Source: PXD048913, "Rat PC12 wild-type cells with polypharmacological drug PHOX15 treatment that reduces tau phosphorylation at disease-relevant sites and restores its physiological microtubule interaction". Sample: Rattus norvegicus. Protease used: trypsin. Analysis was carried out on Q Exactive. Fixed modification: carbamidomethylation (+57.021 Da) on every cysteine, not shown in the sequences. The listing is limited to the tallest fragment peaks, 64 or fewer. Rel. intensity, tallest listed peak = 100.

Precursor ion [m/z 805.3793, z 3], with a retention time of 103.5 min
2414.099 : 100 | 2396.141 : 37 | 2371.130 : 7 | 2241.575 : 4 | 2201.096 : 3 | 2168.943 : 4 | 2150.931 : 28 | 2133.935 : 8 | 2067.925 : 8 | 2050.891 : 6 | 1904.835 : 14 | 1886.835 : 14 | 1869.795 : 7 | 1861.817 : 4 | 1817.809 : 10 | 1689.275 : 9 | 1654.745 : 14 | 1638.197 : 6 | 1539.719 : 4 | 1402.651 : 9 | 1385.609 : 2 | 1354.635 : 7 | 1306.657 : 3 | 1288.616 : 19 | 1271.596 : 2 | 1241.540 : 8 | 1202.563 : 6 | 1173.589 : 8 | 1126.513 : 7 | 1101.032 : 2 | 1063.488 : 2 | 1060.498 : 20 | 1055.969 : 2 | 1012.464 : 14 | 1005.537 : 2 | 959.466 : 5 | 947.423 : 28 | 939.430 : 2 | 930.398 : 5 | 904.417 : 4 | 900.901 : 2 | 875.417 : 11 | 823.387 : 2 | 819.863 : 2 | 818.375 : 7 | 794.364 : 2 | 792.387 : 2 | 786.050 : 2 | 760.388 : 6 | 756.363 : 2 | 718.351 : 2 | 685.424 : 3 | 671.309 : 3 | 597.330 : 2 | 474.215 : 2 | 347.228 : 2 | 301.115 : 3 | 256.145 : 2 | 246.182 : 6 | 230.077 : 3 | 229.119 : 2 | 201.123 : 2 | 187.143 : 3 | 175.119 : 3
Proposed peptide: (+43.01)-GEAVRDFEIIDNHDYSYTVK [90%]
PTMs: carbamylation on the N-terminus
Calculated monoisotopic mass: 2413.1186 Da
Mass error: -1.1 ppm
Protein's organism: Rattus norvegicus
Precursor neutral mass: 2413.116 Da
Peak identities: 2150.931 b18-H2O | 947.423 b8 | 1060.498 b9 | 1288.616 b11 | 1886.835 b16-H2O | 1904.835 b16 | 1654.745 b14 | 1012.464 y8 | 875.417 y7 | 1817.809 b15 | 1402.651 b12 | 1241.540 y10 | 1173.589 b10 | 2067.925 b17 | 818.375 b7 | 1126.513 y9 | 1354.635 y11 | 760.388 y6 | 2050.891 b17-NH3 | 246.182 y2 | 930.398 b8-NH3 | 1539.719 b13 | 2168.943 b18 | 230.077 b2 | 301.115 b3 | 671.309 b6 | 347.228 y3 | 229.119 int(ID) | 900.901 b15-NH3²⁺ | 597.330 y5 | 474.215 b8²⁺ | 201.123 int(TV) | 1271.596 b11-NH3